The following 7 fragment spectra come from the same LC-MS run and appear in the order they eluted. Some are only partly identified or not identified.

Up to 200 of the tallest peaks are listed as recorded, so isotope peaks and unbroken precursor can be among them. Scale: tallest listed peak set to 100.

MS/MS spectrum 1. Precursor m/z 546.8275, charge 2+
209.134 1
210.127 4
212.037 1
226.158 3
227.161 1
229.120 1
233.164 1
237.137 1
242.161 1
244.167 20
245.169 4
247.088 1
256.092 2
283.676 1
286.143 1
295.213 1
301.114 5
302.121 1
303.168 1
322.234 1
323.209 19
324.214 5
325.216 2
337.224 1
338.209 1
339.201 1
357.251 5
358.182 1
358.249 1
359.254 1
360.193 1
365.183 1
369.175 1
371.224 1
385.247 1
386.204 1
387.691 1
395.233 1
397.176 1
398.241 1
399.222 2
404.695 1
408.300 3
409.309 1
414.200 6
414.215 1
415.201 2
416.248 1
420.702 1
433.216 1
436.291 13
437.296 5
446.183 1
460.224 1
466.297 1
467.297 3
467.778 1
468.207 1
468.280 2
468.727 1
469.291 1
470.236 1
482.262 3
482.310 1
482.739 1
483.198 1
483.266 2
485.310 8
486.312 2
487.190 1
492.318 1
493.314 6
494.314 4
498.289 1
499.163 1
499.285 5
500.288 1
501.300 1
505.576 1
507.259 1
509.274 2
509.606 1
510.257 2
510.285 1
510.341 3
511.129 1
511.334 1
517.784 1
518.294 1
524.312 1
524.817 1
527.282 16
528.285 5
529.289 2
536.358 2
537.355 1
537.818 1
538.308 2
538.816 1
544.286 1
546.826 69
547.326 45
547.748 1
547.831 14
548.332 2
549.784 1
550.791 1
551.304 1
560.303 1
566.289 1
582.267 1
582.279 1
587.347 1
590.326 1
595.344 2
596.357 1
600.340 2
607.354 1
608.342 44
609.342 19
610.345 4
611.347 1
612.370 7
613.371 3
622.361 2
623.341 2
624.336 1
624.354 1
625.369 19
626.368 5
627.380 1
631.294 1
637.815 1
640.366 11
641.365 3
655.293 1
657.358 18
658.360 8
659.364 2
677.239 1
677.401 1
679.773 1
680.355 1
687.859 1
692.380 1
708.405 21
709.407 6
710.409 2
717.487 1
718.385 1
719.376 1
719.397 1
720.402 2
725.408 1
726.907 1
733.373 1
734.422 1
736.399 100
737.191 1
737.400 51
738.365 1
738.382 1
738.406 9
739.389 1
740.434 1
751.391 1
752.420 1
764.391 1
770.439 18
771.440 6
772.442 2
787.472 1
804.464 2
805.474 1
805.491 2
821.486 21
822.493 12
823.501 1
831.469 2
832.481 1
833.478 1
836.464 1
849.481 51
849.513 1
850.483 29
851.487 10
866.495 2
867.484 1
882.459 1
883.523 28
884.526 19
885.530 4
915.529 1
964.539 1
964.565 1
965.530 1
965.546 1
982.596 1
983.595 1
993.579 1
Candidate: no confident match

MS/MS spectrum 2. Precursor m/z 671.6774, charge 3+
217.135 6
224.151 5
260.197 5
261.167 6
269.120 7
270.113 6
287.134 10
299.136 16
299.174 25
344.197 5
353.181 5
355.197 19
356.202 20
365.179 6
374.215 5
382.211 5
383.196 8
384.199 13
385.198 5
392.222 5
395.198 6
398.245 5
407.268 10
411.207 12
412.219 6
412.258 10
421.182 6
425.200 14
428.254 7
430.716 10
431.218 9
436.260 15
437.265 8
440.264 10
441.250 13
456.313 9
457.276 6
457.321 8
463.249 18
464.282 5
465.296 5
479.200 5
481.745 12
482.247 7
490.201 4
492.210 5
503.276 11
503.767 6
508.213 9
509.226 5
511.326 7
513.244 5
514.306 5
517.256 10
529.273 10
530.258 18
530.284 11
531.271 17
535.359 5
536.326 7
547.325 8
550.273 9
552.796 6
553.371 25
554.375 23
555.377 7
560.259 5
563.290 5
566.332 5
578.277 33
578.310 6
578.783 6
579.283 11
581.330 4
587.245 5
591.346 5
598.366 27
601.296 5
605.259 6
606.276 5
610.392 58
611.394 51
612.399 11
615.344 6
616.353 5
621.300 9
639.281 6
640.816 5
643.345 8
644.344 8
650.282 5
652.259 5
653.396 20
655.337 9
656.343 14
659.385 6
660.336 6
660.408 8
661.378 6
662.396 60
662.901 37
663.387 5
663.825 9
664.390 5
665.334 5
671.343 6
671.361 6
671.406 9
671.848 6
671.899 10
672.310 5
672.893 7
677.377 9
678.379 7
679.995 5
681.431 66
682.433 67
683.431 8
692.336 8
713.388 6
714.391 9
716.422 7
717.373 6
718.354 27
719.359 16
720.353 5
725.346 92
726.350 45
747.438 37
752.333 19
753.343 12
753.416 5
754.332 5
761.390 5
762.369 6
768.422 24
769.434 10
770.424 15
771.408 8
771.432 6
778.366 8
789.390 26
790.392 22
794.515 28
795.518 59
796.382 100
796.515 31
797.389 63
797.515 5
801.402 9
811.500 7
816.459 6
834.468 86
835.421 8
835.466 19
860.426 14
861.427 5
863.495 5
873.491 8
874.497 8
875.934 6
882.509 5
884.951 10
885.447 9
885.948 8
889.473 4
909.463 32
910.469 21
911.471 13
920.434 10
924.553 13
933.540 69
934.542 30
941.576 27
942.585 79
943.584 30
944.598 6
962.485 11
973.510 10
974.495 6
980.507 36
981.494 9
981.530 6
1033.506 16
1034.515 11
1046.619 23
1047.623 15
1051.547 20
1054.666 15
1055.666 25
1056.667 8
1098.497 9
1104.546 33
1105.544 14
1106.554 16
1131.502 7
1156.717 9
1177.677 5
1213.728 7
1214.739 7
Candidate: MIPAHDSPLAALAFDASGTK
Match confidence: confident, 99%
Explained intensity: 26%; Bond coverage: 11 of 19; Protein's organism: Homo sapiens; Termini: one end was not made by the enzyme; Order not shown by the fragments: M1-I2, P3-H5, D6-S7, A16-K20
Ions assigned: 217.135 (a2), 421.182 (internal PAHD), 425.200 (b8^2+), 463.249 (y5), 481.745 (b9^2+), 482.247 (b9^2+ isotope), 508.213 (internal PAHDS), 517.256 (b10^2+), 550.273 (b5), 560.259 (y6-18), 578.277 (y6), 579.283 (y6 isotope), 725.346 (y7), 726.350 (y7 isotope), 752.333 (b7), 753.343 (b7 isotope), 778.366 (y8-18), 796.382 (y8), 797.389 (y8 isotope), 875.934 (y18-18^2+), 884.951 (y18^2+), 885.447 (y18^2+ isotope), 885.948 (y18^2+ 2nd isotope), 909.463 (y9), 910.469 (y9 isotope), 911.471 (y9 2nd isotope), 962.485 (b9), 980.507 (y10), 1033.506 (b10), 1034.515 (b10 isotope), 1051.547 (y11), 1104.546 (b11), 1105.544 (b11 isotope), 1106.554 (b11 2nd isotope)

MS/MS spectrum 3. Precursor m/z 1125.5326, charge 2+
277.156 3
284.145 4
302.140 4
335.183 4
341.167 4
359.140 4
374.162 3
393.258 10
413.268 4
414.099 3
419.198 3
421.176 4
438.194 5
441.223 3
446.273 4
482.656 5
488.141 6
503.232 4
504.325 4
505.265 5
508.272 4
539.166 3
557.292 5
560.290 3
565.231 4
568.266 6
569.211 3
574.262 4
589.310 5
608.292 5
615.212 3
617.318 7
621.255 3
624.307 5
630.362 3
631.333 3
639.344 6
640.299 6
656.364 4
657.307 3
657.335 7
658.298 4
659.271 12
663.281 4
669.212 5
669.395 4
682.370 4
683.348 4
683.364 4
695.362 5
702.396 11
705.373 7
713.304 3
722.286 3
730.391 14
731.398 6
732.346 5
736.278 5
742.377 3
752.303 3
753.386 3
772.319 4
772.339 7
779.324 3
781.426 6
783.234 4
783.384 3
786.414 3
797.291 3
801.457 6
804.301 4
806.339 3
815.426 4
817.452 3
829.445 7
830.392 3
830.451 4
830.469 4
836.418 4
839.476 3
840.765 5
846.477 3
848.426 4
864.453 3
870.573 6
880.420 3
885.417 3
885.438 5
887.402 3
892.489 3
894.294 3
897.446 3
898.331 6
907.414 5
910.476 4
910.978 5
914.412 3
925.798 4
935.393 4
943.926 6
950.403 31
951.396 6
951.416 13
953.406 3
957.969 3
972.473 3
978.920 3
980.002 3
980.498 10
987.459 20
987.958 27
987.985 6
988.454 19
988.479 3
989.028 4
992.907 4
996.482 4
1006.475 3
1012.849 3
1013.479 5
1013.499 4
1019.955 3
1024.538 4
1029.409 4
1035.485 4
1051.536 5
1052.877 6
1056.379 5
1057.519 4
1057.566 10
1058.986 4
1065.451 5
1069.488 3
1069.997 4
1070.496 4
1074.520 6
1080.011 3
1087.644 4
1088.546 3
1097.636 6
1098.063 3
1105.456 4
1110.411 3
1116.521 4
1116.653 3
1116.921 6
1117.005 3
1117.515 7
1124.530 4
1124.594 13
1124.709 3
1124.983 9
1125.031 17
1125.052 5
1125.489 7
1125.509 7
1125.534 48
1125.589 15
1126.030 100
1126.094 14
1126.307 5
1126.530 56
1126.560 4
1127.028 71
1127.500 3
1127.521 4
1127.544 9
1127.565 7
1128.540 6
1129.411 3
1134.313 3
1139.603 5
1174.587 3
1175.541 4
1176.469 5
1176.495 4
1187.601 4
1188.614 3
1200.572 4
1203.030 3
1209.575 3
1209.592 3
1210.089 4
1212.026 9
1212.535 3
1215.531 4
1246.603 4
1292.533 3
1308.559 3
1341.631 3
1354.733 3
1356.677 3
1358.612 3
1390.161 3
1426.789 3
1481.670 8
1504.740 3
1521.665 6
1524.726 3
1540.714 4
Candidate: LYPWGIVEVENPGHC(+47.98)DFVK
Match confidence: doubtful, 25%
Runners-up: anything else, leaning, 75%
Ions assigned: 277.156 (b2), 508.272 (y4), 560.290 (b4), 589.310 (a5), 617.318 (b5), 659.271 (y5), 702.396 (a6), 730.391 (b6), 731.398 (b6 isotope), 829.445 (b7), 830.451 (b7 isotope), 950.403 (y8), 987.459 (y17^2+), 987.958 (y17^2+ isotope), 988.454 (y17^2+ 2nd isotope), 1057.566 (b9), 1116.521 (p-18^2+), 1117.005 (p-17^2+), 1117.515 (p-17^2+ isotope), 1125.534 (p^2+), 1126.030 (p^2+ isotope), 1126.530 (p^2+ 2nd isotope), 1127.028 (p^2+ 3rd isotope), 1176.469 (y10-17), 1292.533 (y11)

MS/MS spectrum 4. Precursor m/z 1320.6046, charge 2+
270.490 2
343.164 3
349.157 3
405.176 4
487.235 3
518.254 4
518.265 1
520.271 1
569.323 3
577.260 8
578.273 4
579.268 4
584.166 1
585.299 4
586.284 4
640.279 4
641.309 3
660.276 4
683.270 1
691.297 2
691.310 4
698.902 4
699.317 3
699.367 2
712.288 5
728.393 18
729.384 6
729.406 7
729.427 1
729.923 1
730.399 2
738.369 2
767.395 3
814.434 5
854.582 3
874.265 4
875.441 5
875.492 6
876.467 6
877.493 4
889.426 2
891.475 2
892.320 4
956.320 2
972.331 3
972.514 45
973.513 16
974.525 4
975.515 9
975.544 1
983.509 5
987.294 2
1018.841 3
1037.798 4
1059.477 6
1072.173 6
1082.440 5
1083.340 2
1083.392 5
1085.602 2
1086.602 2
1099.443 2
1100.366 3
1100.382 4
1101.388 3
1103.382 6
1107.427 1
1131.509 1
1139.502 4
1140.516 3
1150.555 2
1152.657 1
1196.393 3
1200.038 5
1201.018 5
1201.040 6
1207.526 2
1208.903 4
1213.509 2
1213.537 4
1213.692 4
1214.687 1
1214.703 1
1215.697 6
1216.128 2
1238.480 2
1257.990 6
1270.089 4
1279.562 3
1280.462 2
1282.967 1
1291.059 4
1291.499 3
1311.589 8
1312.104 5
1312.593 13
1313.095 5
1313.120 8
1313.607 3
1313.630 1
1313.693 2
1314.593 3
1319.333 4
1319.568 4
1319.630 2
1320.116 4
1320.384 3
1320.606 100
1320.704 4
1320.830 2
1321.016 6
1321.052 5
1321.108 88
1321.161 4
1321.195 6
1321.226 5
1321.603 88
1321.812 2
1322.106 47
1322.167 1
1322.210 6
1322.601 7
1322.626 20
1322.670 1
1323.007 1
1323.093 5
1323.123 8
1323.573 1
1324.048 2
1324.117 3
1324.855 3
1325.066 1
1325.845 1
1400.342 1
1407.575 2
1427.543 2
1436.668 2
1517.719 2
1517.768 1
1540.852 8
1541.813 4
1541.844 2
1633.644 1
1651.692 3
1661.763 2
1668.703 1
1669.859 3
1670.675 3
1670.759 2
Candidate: DINAYNC(+47.98)EEPTEKLPFPIIDDR
Match confidence: fairly confident, 85%
Runners-up: anything else, doubtful, 15%
Explained intensity: 28%; Bond coverage: 11 of 21; Protein's organism: Homo sapiens; Order not shown by the fragments: D1-N3, A4-Y5, C7-E8, P10-E12, P15-F16, P17-I18, D20-R22
Ions assigned: 343.164 (b3), 405.176 (y3), 518.254 (y4), 577.260 (b5), 691.310 (b6), 728.393 (y6), 972.514 (y8), 973.513 (y8 isotope), 974.525 (y8 2nd isotope), 1083.340 (b9-17), 1085.602 (y9), 1086.602 (y9 isotope), 1100.382 (b9), 1101.388 (b9 isotope), 1213.692 (y10), 1214.687 (y10 isotope), 1214.703 (y10 isotope), 1280.462 (b11-18), 1311.589 (p-18^2+), 1320.606 (p^2+), 1427.543 (b12), 1540.852 (y13), 1541.844 (y13 isotope), 1651.692 (b14-17), 1668.703 (b14), 1669.859 (y14)

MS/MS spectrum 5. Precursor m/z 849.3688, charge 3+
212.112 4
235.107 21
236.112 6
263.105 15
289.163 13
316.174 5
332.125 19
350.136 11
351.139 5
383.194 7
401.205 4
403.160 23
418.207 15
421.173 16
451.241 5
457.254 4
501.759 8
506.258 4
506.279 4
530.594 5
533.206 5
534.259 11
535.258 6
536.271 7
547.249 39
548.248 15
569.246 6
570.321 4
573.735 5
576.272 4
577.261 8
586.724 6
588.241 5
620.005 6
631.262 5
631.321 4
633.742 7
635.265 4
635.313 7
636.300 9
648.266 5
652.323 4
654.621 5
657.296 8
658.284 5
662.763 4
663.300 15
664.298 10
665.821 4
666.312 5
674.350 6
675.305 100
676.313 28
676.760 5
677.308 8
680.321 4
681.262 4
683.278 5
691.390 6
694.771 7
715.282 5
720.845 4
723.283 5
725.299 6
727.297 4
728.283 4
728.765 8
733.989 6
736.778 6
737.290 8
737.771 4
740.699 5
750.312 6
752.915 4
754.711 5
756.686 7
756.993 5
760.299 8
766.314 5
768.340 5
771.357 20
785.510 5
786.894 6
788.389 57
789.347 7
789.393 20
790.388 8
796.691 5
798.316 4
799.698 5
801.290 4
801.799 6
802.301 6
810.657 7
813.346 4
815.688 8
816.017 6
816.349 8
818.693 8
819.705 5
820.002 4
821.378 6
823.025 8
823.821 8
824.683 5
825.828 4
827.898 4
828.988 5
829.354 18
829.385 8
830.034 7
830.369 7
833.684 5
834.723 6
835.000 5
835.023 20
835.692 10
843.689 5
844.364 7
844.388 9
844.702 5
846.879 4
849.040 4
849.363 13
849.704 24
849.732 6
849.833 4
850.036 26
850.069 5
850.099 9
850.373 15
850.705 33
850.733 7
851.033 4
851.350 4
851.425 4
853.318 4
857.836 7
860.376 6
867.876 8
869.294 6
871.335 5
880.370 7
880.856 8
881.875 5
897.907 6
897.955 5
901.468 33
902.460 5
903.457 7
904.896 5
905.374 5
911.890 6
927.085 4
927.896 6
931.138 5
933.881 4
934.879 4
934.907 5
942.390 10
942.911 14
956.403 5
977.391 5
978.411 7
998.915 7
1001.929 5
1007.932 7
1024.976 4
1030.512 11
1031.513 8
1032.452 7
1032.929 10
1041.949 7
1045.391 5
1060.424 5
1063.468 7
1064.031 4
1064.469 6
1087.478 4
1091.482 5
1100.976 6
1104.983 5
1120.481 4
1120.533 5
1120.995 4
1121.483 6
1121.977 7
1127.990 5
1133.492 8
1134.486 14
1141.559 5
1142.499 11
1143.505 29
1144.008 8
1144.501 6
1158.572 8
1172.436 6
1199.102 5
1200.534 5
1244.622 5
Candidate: DFSALESQLQDTQELLQEENR with an iron(III) ion in place of three protons (+52.911 Da); the site is not settled
Match confidence: fairly confident, 90%
Protein's organism: Homo sapiens
Ions assigned: 235.107 (a2), 236.112 (a2 isotope), 263.105 (b2), 289.163 (y2), 332.125 (b3-18), 350.136 (b3), 351.139 (b3 isotope), 401.205 (internal SALE), 403.160 (b4-18), 418.207 (y3), 421.173 (b4), 451.241 (y7^2+), 534.259 (b5), 535.258 (b5 isotope), 547.249 (y4), 548.248 (y4 isotope), 657.296 (y5-18), 658.284 (y5-17), 663.300 (b6), 664.298 (b6 isotope), 675.305 (y5), 676.313 (y5 isotope), 771.357 (y6-17), 788.389 (y6), 789.393 (y6 isotope), 843.689 (p-17^3+), 849.363 (p^3+), 849.704 (p^3+ isotope), 850.036 (p^3+ 2nd isotope), 850.373 (p^3+ 3rd isotope), 860.376 (b8-18), 901.468 (y7), 933.881 (y15-17^2+), 942.390 (y15^2+), 1030.512 (y8), 1031.513 (y8 isotope), 1063.468 (y17^2+), 1133.492 (y19-18^2+), 1141.559 (y9-17), 1142.499 (y19^2+), 1158.572 (y9)

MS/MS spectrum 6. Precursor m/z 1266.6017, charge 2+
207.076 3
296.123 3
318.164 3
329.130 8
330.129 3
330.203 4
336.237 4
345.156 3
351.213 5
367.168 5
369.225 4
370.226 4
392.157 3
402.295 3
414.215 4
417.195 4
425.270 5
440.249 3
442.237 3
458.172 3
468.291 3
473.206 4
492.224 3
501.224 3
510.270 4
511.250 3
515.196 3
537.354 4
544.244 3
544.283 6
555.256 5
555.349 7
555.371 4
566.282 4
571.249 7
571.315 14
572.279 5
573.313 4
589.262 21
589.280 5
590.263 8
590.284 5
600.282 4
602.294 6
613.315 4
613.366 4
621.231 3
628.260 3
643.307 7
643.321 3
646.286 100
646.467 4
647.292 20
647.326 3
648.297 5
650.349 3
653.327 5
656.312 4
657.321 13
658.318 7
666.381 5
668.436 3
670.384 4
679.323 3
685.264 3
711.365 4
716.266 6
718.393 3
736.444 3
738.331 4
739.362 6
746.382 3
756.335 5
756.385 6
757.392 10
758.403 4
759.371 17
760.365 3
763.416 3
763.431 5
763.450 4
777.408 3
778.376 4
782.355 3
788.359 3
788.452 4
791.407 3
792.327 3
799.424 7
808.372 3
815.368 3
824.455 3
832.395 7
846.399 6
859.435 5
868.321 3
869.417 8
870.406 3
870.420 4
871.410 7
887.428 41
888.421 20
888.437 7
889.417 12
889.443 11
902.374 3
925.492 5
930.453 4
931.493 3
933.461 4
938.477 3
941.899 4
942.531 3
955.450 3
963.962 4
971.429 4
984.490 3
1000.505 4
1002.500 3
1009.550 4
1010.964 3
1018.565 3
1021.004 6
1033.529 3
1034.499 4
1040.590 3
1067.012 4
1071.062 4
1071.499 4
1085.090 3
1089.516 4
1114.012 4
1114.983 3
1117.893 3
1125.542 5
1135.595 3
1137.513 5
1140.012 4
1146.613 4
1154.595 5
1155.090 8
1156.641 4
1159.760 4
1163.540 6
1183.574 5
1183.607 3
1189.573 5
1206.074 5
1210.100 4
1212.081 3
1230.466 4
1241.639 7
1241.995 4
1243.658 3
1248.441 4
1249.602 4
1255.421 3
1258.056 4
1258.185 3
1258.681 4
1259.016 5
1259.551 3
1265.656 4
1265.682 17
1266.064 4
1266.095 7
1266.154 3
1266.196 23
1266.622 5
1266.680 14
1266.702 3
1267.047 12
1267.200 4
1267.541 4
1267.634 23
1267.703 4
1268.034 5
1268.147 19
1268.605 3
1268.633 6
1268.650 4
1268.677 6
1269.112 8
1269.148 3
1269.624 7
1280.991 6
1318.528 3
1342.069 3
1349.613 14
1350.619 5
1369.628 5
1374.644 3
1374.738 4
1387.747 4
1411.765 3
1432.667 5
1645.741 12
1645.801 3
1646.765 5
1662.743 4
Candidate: IAGTNAEVMPAQWEFQIGPC(+71.04)EGI
Match confidence: fairly confident, 90%
Explained intensity: 29%; Bond coverage: 12 of 22; Protein's organism: Homo sapiens; Termini: one end was not made by the enzyme; Order not shown by the fragments: I1-E7, A11-Q12, P19-C20, E21-I23
Ions assigned: 318.164 (y3), 329.130 (internal GPC(+71.04)), 458.172 (internal GPC(+71.04)E), 510.270 (b6-18), 511.250 (b6-17), 571.249 (y5-18), 589.262 (y5), 590.263 (y5 isotope), 646.286 (y6), 647.292 (y6 isotope), 648.297 (y6 2nd isotope), 657.321 (b7), 739.362 (b8-17), 756.385 (b8), 759.371 (y7), 859.435 (a9), 869.417 (b9-18), 870.406 (b9-17), 870.420 (b9-18 isotope), 887.428 (b9), 888.437 (b9 isotope), 984.490 (b10), 1034.499 (y9), 1163.540 (y10), 1183.574 (b12), 1349.613 (y11), 1350.619 (y11 isotope), 1645.741 (b15)

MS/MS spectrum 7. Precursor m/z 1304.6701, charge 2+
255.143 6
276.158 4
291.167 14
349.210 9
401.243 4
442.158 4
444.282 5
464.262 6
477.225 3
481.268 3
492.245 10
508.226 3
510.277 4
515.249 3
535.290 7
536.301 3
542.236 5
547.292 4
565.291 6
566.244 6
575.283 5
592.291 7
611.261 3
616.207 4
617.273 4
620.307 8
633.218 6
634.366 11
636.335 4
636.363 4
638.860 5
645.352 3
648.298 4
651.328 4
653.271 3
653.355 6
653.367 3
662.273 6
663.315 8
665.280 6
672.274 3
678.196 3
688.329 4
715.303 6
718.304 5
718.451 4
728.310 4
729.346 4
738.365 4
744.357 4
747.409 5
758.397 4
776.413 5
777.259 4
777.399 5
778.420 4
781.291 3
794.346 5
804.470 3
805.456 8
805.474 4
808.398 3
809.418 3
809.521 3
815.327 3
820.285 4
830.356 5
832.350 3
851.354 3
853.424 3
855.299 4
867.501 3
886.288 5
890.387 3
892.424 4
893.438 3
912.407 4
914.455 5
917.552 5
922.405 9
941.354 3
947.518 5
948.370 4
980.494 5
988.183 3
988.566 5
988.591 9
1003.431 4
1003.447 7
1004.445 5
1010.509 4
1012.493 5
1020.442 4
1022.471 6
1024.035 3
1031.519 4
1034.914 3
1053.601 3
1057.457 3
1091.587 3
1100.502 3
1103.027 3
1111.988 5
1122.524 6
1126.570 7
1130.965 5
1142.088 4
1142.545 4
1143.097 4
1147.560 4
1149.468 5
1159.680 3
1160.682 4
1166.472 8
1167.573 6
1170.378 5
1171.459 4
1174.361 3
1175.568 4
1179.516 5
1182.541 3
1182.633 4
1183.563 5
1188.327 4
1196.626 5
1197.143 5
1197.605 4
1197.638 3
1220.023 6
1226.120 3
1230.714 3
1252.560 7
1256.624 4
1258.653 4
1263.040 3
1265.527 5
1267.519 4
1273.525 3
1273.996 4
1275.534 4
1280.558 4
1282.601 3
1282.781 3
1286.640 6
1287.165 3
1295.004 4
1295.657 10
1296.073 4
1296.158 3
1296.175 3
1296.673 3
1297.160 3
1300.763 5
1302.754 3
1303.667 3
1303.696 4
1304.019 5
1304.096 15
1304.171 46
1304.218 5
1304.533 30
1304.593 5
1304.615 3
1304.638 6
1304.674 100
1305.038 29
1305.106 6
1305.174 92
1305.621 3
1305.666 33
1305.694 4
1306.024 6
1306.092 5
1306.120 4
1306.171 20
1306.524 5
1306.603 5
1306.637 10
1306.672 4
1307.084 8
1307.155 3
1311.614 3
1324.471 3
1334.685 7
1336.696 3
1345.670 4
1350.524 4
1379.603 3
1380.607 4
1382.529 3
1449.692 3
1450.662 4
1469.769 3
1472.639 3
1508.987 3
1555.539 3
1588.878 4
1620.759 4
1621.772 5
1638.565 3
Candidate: TNLYQDDAVTGEAAGLALGLVMLGSK at M+1
Match confidence: tentative, 40%
Runners-up: TNLYQ(+0.98)DDAVTGEAAGLALGLVMLGSK, doubtful, 5%; TN(+0.98)LYQDDAVTGEAAGLALGLVMLGSK, doubtful, 5%; anything else, tentative, 50%
Ions assigned (first sequence): 291.167 (y3), 492.245 (b4), 535.290 (y5), 620.307 (b5), 634.366 (y6), 718.304 (b6-17), 804.470 (y8), 805.474 (y8 isotope), 832.350 (b7-18), 917.552 (y9), 988.591 (y10), 1003.447 (b9-17), 1004.445 (b9-17 isotope), 1196.626 (y24^2+), 1295.657 (p-17^2+), 1296.158 (p-17^2+ isotope), 1300.763 (y14), 1304.171 (p^2+)

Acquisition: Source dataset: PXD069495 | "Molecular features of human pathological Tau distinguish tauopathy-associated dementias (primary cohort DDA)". Sampled organism(s): Homo sapiens. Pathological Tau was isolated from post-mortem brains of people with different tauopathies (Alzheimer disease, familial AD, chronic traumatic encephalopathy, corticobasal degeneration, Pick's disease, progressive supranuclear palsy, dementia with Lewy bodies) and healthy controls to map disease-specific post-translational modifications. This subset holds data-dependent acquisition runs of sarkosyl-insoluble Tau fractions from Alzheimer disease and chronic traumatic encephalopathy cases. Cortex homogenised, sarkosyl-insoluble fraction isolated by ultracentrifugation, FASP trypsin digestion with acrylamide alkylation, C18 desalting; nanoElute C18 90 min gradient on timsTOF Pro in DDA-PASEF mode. The sample: material: cerebral cortex; clinical group: chronic traumatic encephalopathy; extract: sarkosyl-insoluble fraction. Proteins were subjected to digestion with trypsin. The spectra were recorded on timsTOF Pro.